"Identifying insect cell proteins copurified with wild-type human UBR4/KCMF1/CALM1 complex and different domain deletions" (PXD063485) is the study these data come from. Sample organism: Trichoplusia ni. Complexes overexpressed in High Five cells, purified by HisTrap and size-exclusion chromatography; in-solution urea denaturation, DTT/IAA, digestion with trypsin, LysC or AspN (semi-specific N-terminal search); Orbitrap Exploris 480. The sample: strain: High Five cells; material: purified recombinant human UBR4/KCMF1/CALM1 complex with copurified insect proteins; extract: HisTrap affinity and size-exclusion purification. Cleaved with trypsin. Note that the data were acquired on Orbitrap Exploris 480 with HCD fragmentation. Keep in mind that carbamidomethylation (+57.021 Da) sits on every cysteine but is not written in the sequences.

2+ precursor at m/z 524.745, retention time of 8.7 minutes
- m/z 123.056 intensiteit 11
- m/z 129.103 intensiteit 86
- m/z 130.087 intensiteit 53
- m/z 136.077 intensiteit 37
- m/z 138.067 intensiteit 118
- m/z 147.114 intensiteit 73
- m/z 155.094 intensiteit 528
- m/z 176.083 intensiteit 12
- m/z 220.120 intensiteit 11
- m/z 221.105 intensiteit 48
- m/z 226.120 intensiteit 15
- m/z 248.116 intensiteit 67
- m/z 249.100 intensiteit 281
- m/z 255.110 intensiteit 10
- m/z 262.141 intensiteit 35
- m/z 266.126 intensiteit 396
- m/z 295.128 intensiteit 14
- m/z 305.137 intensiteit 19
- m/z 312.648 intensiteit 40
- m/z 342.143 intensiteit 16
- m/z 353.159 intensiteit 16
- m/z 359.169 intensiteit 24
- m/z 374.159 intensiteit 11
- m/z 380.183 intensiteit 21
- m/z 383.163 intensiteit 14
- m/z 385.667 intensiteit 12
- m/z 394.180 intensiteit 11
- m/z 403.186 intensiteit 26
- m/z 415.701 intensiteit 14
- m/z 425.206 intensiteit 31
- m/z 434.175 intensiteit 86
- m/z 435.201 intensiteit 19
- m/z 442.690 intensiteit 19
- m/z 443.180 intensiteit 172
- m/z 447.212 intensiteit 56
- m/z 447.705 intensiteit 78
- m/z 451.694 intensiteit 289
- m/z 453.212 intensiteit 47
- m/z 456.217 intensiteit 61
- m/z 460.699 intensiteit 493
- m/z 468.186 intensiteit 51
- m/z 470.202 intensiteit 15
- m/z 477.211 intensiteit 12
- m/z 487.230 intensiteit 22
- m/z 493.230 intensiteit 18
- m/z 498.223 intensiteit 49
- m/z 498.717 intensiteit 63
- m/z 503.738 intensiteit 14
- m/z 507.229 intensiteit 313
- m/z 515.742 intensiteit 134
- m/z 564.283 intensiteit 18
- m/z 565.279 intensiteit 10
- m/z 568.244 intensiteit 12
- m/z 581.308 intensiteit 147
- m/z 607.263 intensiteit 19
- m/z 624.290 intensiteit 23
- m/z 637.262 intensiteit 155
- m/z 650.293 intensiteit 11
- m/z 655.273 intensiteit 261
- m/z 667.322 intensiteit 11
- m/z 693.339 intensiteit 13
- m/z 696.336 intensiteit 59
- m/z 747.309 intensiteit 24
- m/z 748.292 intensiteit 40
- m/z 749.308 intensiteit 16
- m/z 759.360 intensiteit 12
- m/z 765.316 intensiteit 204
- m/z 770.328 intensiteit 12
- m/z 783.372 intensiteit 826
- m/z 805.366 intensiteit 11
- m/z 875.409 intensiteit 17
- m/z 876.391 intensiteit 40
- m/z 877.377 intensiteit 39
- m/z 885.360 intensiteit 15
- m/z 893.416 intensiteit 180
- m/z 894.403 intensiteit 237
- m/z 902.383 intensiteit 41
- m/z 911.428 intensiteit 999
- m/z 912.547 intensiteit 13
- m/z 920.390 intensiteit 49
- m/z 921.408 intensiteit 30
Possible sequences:
1. HQSDRYDK - almost certain, 99%
Modifications: none
Calculated mass: 1047.4734 Da
Share of listed intensity explained: 61%
Backbone bonds with an ion: 7 of 7
Protein: 60S ribosomal protein L32 (LOC113505587, A0A7E5WVI9)
Species: Trichoplusia ni
Measured neutral mass: 1047.475 Da
Stretches of unproven order: none
Peak labels: {"147.114": "y1+", "262.141": "y2+", "425.206": "y3+", "581.308": "y4+", "696.336": "y5+", "783.372": "y6+", "911.428": "y7+", "456.217": "y7++", "266.126": "b2+", "353.159": "b3+", "468.186": "b4+", "624.290": "b5+", "312.648": "b5++", "394.180": "b6++", "902.383": "b7+", "451.694": "b7++", "129.103": "y1-H2O+", "130.087": "y1-NH3+", "564.283": "y4-NH3+", "893.416": "y7-H2O+", "894.403": "y7-NH3+", "447.212": "y7-H2O++", "447.705": "y7-NH3++", "248.116": "b2-H2O+", "249.100": "b2-NH3+", "607.263": "b5-NH3+", "770.328": "b6-NH3+", "385.667": "b6-NH3++", "885.360": "b7-NH3+", "442.690": "b7-H2O++", "443.180": "b7-NH3++", "515.742": "precursor-H2O++", "359.169": "int. SDR", "435.201": "int. DRY", "487.230": "int. QSDR", "136.077": "Imm-Y"}